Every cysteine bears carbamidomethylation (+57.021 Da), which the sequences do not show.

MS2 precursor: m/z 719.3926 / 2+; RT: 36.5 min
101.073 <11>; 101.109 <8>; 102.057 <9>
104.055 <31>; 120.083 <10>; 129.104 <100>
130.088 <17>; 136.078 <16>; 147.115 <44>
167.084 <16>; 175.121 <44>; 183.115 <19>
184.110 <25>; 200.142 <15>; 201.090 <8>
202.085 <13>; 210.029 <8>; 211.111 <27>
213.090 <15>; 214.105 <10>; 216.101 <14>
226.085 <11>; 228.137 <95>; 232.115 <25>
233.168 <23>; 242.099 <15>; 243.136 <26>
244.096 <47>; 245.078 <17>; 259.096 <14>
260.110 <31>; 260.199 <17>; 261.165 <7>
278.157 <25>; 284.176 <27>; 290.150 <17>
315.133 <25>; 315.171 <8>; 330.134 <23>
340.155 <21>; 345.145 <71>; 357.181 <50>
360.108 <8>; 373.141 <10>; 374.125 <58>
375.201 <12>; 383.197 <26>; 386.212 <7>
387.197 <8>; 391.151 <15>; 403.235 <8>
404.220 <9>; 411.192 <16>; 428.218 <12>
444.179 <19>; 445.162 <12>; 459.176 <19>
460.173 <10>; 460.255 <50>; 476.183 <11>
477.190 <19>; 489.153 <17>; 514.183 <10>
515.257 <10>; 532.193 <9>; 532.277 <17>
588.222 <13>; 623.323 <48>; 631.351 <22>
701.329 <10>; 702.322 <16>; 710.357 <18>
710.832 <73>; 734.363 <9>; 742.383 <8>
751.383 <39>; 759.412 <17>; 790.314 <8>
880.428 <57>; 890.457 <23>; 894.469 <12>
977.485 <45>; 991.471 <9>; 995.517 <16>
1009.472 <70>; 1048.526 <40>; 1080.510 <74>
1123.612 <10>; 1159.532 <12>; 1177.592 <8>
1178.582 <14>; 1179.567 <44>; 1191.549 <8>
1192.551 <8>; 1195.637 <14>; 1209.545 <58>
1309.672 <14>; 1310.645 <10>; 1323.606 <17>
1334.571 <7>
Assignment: KNSLTYEDQVIK
Certainty: 0.80
Annotation: 147.115 = y1 +K, 260.199 = y2 +I, 894.469 = y7, 995.517 = y8 +T, 1195.637 = y10 +SL, 1309.672 = y11 +N, 1178.582 = b10, 129.104 = y1-H2O, 130.088 = y1-NH3, 101.109 = a1, 101.073 = immonium Q, 102.057 = immonium E, 136.078 = immonium Y

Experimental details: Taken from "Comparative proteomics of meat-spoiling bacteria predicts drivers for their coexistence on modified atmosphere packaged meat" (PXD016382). Experimental condition: material: bacterial cells; medium: meat simulation medium; time: exponential growth phase. Proteolysis: trypsin. MS instrument: Q Exactive HF-X | fragmentation: HCD.